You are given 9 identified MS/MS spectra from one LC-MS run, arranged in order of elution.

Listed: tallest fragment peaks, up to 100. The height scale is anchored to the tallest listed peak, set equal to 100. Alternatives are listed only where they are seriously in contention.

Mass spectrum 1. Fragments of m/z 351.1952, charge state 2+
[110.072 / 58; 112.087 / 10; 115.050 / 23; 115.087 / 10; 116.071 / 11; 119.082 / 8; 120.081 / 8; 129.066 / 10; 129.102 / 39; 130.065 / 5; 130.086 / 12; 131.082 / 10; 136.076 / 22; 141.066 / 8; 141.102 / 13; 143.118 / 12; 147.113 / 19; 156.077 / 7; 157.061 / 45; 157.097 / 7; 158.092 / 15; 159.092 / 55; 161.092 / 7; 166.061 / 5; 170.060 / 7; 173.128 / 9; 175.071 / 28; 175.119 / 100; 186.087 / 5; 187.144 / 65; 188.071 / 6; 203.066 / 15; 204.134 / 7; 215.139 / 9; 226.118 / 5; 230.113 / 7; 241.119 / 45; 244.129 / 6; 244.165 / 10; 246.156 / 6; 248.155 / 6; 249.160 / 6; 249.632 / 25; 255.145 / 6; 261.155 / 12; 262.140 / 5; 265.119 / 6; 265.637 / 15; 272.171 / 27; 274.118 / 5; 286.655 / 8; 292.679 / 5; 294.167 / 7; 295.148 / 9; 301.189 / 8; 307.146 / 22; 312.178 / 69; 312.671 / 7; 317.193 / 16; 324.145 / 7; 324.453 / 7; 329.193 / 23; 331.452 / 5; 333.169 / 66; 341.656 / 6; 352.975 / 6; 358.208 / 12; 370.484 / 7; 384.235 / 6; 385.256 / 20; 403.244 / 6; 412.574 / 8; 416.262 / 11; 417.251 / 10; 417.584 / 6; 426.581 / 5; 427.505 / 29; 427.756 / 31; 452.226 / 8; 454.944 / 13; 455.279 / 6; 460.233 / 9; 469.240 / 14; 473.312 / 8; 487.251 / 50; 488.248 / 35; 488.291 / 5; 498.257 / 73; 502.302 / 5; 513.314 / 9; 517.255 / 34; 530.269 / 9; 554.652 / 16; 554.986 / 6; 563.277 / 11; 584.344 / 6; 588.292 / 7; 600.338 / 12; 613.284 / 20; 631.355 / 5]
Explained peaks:
ion	m/z
y1	147.113
y2	244.165
y3	301.189
y4	358.208
y5	487.251
y5++	244.129
y6	600.338
b2	215.139
y1-H2O	129.102
y1-NH3	130.086
y5-H2O	469.240
a2	187.144
Potential peptides:
  TIEGGPK (0.90)
Calculated monoisotopic mass: 700.3756 Da
Error: +0.4 ppm
Matched intensity: 16%
Cleavages seen: 6 of 6
Observed mass: 700.376 Da

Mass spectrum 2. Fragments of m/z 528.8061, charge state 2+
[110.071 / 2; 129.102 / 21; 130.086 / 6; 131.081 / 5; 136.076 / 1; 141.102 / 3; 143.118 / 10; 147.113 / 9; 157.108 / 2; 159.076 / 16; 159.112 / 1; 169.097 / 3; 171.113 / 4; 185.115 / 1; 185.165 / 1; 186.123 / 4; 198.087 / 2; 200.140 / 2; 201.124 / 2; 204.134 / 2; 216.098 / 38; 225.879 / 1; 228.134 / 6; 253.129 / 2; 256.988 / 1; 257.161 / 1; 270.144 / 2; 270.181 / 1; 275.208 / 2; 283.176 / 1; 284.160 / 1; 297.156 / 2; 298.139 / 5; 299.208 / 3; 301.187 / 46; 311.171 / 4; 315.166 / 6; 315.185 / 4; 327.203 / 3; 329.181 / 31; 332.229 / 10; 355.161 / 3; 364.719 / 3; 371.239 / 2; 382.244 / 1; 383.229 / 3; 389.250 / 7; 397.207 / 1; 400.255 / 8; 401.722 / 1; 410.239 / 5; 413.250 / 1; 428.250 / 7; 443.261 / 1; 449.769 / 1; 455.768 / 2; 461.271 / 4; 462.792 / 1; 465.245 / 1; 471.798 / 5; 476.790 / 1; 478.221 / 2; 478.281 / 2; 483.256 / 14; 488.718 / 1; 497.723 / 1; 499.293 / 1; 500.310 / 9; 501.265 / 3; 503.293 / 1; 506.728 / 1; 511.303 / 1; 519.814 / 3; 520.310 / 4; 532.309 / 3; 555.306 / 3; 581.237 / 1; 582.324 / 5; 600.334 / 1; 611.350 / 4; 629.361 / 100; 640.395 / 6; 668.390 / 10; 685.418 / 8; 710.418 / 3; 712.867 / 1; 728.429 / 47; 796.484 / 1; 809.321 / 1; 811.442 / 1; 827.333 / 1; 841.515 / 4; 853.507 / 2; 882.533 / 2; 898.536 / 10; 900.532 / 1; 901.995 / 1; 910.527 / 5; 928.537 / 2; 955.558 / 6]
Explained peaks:
ion	m/z
y1	147.113
y2	275.208
y3	332.229
y4	461.271
y5	532.309
y6	629.361
y6++	315.185
y7	728.429
y7++	364.719
y8	841.515
y9	898.536
y9++	449.769
y10	955.558
y10++	478.281
b2	159.076
b3	216.098
b4	329.181
b5	428.250
y1-H2O	129.102
y1-NH3	130.086
y4-H2O	443.261
y6-H2O	611.350
y7-H2O	710.418
b3-H2O	198.087
b4-H2O	311.171
b5-H2O	410.239
a2	131.081
a4	301.187
a5	400.255
internal PA-CO	141.102
internal GI-CO	143.118
internal PA	169.097
internal GI	171.113
internal GK	186.123
internal GGI	228.134
internal GIV	270.181
internal EGK-H2O	297.156
internal PAE	298.139
internal EGK	315.166
internal GGIV	327.203
internal PAEG	355.161
internal VPAE	397.207
internal PAEGK	483.256
Potential peptides:
  TGGIVPAEGKK (0.99)
Calculated monoisotopic mass: 1055.5975 Da
Error: +0.1 ppm
Matched intensity: 78%
Cleavages seen: 10 of 10
Observed mass: 1055.598 Da

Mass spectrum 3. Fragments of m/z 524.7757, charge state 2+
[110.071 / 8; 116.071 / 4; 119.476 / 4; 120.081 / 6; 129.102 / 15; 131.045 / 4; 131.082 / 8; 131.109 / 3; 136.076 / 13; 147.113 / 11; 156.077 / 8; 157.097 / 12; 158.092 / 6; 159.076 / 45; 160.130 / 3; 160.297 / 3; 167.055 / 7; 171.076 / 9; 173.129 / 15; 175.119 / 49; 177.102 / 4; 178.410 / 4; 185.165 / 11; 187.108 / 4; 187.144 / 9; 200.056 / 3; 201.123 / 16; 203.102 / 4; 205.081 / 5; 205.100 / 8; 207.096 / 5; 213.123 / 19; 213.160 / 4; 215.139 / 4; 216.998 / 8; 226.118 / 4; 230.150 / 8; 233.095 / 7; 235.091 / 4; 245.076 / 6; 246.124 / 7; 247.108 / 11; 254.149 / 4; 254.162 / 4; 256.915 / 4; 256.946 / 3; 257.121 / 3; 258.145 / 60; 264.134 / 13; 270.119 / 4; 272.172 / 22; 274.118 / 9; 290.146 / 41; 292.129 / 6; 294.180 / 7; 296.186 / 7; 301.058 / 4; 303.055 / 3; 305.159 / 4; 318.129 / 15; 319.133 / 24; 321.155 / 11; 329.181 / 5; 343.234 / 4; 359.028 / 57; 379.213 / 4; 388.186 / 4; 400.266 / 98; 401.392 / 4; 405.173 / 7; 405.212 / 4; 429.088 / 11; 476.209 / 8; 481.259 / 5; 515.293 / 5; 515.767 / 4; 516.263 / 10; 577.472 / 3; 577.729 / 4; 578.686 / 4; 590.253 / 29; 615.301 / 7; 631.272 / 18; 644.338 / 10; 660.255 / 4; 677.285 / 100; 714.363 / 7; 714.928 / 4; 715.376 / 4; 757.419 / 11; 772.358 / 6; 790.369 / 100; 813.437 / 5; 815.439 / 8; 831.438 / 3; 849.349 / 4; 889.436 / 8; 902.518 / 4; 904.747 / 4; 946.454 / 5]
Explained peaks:
ion	m/z
y1	147.113
y3	400.266
y4	515.293
y5	644.338
y6	757.419
y6++	379.213
b2	292.129
b3	405.212
y1-H2O	129.102
b2-H2O	274.118
b3-NH3	388.186
b5-H2O	631.272
a2	264.134
precursor-H2O++	515.767
precursor-NH3++	516.263
immonium Y	136.076
Potential peptides:
  QYIEDPRK (0.98)
Calculated monoisotopic mass: 1047.5349 Da
Error: +1.8 ppm
Matched intensity: 19%
Cleavages seen: 5 of 7
Observed mass: 1047.537 Da
Likely also present: TGVLSNADDR (2+, m/z 524.26): b2 159.076, y1 175.119, b3 258.145, y2 290.146, y3 405.173, y4 476.209, y5 590.253, y6 677.285, y7 790.369, y8 889.436, y9 946.454

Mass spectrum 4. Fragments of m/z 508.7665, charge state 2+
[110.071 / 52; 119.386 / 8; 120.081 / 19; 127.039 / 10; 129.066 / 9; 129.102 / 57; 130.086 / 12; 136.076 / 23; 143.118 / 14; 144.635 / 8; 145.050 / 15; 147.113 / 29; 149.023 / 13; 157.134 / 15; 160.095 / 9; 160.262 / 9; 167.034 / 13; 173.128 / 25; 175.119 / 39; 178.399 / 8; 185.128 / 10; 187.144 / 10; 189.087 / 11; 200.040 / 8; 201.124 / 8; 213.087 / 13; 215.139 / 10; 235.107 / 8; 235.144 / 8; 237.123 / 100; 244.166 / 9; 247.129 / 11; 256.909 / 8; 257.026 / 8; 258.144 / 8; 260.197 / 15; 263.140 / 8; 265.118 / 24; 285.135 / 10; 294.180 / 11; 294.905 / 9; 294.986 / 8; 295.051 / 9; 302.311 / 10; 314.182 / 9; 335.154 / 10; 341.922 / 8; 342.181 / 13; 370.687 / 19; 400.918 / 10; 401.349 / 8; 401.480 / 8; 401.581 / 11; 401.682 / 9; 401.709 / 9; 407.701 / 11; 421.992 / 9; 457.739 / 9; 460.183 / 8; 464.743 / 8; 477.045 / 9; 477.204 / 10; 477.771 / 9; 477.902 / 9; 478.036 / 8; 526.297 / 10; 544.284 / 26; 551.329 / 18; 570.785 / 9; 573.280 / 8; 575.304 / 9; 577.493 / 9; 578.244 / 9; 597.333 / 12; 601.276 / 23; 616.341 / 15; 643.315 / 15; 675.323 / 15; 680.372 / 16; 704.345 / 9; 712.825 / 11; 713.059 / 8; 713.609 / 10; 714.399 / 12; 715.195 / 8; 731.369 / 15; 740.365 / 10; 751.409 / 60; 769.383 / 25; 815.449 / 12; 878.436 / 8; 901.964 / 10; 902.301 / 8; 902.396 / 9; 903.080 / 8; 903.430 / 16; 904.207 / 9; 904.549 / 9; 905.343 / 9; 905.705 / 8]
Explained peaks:
ion	m/z
y1	147.113
y2	260.197
y5	575.304
y6	704.345
b2	185.128
y1-H2O	129.102
y1-NH3	130.086
y7-H2O++	407.701
a2	157.134
Potential peptides:
  LAQEAEDIK (0.90)
Calculated monoisotopic mass: 1015.5186 Da
Error: -0.1 ppm
Matched intensity: 12%
Cleavages seen: 5 of 8
Observed mass: 1015.518 Da

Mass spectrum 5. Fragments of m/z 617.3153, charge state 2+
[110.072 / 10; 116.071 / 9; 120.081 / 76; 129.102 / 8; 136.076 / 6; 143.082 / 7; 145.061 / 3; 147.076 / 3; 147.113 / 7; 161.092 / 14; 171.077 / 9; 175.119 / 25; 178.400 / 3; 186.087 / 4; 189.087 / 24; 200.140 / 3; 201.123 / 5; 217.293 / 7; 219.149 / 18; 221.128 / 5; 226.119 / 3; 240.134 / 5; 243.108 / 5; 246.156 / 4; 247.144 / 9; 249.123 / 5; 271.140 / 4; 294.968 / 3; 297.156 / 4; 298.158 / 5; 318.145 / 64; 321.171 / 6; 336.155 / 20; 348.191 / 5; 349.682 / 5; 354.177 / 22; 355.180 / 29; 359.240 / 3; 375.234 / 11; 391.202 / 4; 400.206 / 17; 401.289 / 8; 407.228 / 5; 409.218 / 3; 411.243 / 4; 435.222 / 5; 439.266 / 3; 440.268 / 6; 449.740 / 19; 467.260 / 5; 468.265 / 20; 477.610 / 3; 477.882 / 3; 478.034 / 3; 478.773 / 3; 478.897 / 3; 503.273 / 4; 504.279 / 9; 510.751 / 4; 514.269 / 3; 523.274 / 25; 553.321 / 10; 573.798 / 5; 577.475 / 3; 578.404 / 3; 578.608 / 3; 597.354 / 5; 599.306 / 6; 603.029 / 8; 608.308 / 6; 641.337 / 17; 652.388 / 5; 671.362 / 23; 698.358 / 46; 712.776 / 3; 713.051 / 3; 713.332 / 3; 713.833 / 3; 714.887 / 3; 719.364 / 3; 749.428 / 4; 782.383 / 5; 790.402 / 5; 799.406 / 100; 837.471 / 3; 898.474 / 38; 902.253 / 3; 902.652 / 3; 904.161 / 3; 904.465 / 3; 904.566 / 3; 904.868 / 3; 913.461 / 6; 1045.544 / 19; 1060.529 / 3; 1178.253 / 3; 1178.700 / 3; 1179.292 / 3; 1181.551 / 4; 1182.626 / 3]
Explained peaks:
ion	m/z
y1	175.119
y3	375.234
y4	504.279
y5	641.337
y5++	321.171
y6	698.358
y6++	349.682
y7	799.406
y7++	400.206
y8	898.474
y8++	449.740
y9	1045.544
y9++	523.274
y10++	573.798
b2	189.087
b3	336.155
b4	435.222
y7-NH3	782.383
y7-H2O++	391.202
y9-H2O++	514.269
b2-H2O	171.077
b3-H2O	318.145
a2	161.092
a4	407.228
precursor-H2O++	608.308
internal VT	201.123
internal FV-CO	219.149
internal TF-CO	221.128
internal FV	247.144
internal TF	249.123
internal TFV	348.191
immonium H	110.072
immonium F	120.081
Potential peptides:
  STFVTGHESIR (0.99)
Calculated monoisotopic mass: 1232.6149 Da
Error: +0.9 ppm
Matched intensity: 64%
Cleavages seen: 9 of 10
Observed mass: 1232.616 Da

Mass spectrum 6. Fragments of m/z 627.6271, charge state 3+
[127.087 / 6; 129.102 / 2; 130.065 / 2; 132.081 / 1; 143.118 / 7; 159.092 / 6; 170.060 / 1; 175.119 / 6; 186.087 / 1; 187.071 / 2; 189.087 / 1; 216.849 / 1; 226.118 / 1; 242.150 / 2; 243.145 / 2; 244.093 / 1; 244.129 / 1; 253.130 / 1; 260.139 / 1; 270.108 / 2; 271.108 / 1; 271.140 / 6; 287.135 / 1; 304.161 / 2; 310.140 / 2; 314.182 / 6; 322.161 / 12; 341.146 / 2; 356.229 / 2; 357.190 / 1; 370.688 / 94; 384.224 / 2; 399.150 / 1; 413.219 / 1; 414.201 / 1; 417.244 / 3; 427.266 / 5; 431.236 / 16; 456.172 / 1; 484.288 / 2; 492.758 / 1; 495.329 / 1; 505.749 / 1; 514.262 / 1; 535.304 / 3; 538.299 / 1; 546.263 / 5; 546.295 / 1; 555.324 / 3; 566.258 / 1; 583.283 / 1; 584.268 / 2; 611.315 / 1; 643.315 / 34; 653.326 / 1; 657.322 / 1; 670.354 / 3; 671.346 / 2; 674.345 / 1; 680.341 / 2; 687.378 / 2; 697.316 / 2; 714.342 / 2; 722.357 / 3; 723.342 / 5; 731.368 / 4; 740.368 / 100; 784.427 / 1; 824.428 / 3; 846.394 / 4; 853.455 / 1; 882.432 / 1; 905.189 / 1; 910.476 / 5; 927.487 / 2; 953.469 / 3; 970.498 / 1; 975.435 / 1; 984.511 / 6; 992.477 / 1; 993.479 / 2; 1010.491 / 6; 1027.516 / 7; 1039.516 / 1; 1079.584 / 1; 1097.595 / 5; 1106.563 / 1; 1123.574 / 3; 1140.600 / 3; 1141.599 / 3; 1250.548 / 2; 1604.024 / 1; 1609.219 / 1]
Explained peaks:
ion	m/z
y1	175.119
y2	304.161
y3	417.244
y5	674.345
y6	731.368
y7	846.394
y8	975.435
y11	1250.548
y2-NH3	287.135
y5-NH3	657.322
y6-NH3	714.342
a2	260.139
immonium W	159.092
Potential peptides:
  WTTK(+114.04)STSEDGQELER (0.90)
Calculated monoisotopic mass: 1879.8548 Da
Error: +2.5 ppm
Matched intensity: 8%
Cleavages seen: 8 of 14
Observed mass: 1879.859 Da

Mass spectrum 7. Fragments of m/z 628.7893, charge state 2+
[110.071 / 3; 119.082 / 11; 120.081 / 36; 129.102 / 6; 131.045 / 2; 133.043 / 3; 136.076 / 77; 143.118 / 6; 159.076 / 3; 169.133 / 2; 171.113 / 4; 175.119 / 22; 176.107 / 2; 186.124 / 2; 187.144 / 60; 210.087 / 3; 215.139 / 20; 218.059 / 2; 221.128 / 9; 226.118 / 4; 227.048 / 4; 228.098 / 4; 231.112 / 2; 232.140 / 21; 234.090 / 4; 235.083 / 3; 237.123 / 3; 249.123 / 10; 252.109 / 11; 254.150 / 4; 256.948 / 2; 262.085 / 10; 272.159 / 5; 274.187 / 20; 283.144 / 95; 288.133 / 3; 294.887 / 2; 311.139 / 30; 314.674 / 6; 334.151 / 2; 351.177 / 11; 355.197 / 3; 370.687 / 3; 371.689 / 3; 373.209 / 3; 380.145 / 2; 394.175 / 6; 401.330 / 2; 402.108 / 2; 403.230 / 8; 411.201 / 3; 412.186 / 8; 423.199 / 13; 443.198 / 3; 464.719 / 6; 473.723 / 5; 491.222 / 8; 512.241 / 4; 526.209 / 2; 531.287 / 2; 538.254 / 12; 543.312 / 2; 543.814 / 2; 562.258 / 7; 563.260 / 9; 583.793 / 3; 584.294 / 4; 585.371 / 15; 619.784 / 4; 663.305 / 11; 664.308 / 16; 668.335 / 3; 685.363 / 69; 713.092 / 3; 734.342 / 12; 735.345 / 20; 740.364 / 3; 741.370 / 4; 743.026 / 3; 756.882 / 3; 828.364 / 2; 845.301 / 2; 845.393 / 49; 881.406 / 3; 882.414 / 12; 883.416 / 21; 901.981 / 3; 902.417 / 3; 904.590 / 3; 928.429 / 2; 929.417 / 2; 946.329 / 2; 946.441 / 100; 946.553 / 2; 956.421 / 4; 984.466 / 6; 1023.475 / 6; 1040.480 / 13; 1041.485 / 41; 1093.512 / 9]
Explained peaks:
ion	m/z
y1	175.119
y2	274.187
y3	403.230
y4	531.287
y5++	314.674
y6	685.363
y7	845.393
y7++	423.199
y8	946.441
y8++	473.723
y9	1093.512
b2	311.139
b3	412.186
y6-NH3	668.335
y7-NH3	828.364
y8-H2O	928.429
y8-NH3	929.417
y8-H2O++	464.719
y9-H2O++	538.254
b3-H2O	394.175
a2	283.144
precursor-H2O++	619.784
internal C(+57.02)G	218.059
internal FT-CO	221.128
internal PQ	226.118
internal FT-H2O	231.112
internal TC(+57.02)-CO	234.090
internal FT	249.123
internal TC(+57.02)	262.085
immonium F	120.081
immonium C(cam)	133.043
immonium Y	136.076
Potential peptides:
  YFTC(+57.02)GPQEVR (0.99)
Calculated monoisotopic mass: 1255.5656 Da
Error: -1.2 ppm
Matched intensity: 57%
Cleavages seen: 9 of 9
Observed mass: 1255.564 Da
Likely also present: TLGTFATAGSDGR (2+, m/z 627.31): b2 215.139, y2 232.140, b3 272.159, b4 373.209, y5 491.222, y6 562.258, y7 663.305, y8 734.342, y9 881.406

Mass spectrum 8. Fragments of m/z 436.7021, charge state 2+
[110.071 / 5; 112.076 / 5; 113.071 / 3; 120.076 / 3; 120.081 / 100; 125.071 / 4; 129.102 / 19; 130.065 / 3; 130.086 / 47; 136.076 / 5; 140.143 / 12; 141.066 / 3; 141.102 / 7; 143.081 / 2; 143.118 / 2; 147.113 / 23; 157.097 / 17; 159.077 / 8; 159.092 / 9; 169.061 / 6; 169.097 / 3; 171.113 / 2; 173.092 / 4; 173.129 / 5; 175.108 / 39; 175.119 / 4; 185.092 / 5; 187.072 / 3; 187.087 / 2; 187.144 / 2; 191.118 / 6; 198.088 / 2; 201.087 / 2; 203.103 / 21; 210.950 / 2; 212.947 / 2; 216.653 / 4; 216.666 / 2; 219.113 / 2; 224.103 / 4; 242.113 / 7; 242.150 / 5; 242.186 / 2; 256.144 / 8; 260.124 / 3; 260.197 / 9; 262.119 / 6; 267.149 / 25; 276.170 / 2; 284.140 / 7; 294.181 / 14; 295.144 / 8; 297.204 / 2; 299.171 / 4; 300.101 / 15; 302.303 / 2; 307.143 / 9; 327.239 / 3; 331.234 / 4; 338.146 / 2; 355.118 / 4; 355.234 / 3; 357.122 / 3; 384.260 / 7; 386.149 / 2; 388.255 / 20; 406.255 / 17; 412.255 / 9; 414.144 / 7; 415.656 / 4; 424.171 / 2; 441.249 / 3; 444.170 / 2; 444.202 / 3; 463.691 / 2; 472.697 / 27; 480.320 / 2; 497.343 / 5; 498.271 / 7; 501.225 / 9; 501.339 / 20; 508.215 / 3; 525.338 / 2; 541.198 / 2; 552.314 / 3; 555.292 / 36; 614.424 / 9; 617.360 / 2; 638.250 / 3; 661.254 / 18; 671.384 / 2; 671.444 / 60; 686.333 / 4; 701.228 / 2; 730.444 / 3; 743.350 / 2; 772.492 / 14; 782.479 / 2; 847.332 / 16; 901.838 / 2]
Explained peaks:
ion	m/z
y1	147.113
y2	294.181
y3	441.249
y4	498.271
y5	555.292
y6	686.333
y7	743.350
b2	187.072
y1-H2O	129.102
y1-NH3	130.086
y2-H2O	276.170
b2-H2O	169.061
b3-H2O	300.101
b4-H2O	357.122
b5-H2O	414.144
a2	159.077
internal GGF	262.119
immonium F	120.081
Potential peptides:
  EGMGGFFK (0.99)
Calculated monoisotopic mass: 871.3898 Da
Error: -0.2 ppm
Matched intensity: 35%
Cleavages seen: 7 of 7
Observed mass: 871.390 Da
Likely also present: TTGLLGALK (2+, m/z 437.27): b2 203.103, b3 260.124, y2 260.197, y3 331.234, y4 388.255, y5 501.339, y6 614.424, y7 671.444, y8 772.492

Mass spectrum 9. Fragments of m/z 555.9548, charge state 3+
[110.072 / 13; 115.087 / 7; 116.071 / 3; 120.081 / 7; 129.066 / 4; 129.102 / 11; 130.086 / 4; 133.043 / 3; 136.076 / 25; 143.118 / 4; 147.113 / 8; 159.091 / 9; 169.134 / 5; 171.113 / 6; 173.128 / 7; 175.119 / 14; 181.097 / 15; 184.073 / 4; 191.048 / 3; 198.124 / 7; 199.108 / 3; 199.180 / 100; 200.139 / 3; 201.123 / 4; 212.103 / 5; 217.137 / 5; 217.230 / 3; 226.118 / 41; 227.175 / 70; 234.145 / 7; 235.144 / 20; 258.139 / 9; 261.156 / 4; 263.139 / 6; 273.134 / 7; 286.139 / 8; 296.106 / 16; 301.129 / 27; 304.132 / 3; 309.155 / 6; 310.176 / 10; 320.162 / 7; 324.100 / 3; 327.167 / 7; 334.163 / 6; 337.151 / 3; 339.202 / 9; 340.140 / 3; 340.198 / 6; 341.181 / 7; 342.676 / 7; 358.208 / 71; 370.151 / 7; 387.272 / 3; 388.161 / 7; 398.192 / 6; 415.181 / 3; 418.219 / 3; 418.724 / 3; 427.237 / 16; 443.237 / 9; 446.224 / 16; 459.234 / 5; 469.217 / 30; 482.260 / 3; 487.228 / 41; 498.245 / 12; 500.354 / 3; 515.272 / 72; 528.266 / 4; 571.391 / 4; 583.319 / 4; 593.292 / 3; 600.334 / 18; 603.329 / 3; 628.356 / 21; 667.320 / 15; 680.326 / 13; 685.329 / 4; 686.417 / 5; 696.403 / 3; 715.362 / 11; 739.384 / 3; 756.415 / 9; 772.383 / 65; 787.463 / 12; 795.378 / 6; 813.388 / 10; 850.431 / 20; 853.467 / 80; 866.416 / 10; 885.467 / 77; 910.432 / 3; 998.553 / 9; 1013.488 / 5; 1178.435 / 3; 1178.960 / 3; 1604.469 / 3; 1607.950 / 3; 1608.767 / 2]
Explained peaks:
ion	m/z
y1	175.119
y3	418.219
y4	515.272
y4++	258.139
y5	628.356
y6	756.415
y7	853.467
y7++	427.237
b2	301.129
b3	388.161
b4	487.228
b6	685.329
b7	813.388
b8	910.432
y4-NH3	498.245
y6-NH3	739.384
y7-NH3++	418.724
b3-H2O	370.151
b4-H2O	469.217
b6-H2O	667.320
b6-H2O++	334.163
b7-H2O	795.378
b7-H2O++	398.192
a2	273.134
a4	459.234
internal PTQ-H2O	309.155
internal PTQ	327.167
internal PQI	339.202
immonium H	110.072
immonium Y	136.076
immonium W	159.091
Potential peptides:
  HYSVPTQPQIPGWR (0.99)
Calculated monoisotopic mass: 1664.8423 Da
Error: +0.1 ppm
Matched intensity: 37%
Cleavages seen: 10 of 13
Observed mass: 1664.843 Da
Likely also present: LLIGDLEPNK (2+, m/z 556.32): y1 147.113, b2 227.175, y2 261.156, y3 358.208, y5 600.334, y6 715.362, y7 772.383, y8 885.467, y9 998.553

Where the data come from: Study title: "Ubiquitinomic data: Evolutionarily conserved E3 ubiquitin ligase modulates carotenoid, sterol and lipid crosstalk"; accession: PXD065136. The biological source of the sample is Phaffia rhodozyma. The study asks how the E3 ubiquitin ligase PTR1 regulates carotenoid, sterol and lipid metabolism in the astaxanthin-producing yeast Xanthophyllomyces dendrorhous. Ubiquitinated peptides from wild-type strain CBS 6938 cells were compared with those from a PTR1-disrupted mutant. Sample conditions: strain: CBS 6938; material: cells; time: 12 h culture; extract: K-ε-GG ubiquitin remnant peptide enrichment. Cleaved with trypsin. Run on Q Exactive HF-X, fragmented with HCD.